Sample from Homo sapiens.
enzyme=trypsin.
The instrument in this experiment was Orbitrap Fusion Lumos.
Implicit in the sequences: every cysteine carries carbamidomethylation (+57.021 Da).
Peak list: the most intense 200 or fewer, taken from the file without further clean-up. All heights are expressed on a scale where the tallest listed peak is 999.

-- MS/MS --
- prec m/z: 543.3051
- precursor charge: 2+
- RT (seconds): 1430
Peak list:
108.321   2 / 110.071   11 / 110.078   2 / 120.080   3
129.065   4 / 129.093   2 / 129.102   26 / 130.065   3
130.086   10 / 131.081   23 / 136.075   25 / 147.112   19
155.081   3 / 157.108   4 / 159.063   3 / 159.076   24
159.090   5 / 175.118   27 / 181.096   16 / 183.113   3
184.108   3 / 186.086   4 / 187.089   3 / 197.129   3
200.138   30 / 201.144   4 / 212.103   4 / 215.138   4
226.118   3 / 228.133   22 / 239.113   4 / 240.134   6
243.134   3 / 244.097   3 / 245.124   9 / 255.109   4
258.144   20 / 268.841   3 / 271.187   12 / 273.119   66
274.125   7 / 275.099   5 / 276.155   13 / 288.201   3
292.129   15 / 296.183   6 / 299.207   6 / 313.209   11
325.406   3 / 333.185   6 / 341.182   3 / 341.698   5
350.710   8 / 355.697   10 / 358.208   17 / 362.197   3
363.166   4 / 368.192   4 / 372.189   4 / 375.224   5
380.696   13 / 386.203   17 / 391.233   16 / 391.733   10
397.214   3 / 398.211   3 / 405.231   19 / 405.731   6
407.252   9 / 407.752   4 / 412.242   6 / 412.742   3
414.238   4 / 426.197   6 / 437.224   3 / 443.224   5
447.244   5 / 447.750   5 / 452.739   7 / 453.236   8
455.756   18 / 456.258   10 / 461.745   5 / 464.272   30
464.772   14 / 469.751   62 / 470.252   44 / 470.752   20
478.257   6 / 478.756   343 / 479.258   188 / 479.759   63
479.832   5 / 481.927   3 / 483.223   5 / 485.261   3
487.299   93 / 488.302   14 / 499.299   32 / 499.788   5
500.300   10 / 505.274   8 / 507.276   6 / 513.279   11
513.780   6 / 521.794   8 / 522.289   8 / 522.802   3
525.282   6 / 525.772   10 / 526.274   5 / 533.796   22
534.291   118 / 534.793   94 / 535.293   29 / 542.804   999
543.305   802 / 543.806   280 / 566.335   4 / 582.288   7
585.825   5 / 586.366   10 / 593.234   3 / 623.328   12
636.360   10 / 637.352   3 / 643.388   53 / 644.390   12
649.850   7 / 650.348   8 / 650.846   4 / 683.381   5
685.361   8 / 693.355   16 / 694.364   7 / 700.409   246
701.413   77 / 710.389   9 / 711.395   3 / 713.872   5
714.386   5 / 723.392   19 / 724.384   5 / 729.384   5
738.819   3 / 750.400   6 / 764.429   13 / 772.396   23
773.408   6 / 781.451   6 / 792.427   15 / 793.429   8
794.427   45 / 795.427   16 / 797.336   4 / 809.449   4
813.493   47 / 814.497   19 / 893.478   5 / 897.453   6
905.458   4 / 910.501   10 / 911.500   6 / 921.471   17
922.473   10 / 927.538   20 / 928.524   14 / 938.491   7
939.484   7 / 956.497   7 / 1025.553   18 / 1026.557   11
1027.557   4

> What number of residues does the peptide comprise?
It has 11 residues.

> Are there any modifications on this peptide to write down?
No, there is none to report.

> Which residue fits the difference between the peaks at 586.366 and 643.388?
Delta = 57.022; match: glycine (G) (residue mass 57.021).

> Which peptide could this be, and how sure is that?
SANLGGVPSKR
Confidence: 99%

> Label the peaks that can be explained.
175.118 y1, 487.299 y4, 586.366 y5, 643.388 y6, 700.409 y7, 350.710 y7 2+, 813.493 y8, 407.252 y8 2+, 927.538 y9, 464.272 y9 2+, 499.788 y10 2+, 159.076 b2, 273.119 b3, 386.203 b4, 443.224 b5, 157.108 y1-H2O, 683.381 y7-NH3, 910.501 y9-NH3, 455.756 y9-NH3 2+, 255.109 b3-H2O, 368.192 b4-H2O, 426.197 b5-NH3, 483.223 b6-NH3, 582.288 b7-NH3, 893.478 b10-H2O, 447.244 b10-H2O 2+, 131.081 a2, 245.124 a3, 358.208 a4, 543.305 parent 2+, 186.086 internal AN, 197.129 internal VP, 200.138 internal NL-CO, 228.133 internal NL, 341.182 internal GVPS, 201.144 internal NL-CO iso1, 274.125 b3 iso1, 407.752 y8 2+ iso1, 456.258 y9-NH3 2+ iso1, 464.772 y9 2+ iso1, 488.302 y4 iso1, 543.806 parent 2+ iso1, 644.390 y6 iso1, 701.413 y7 iso1, 814.497 y8 iso1, 911.500 y9-NH3 iso1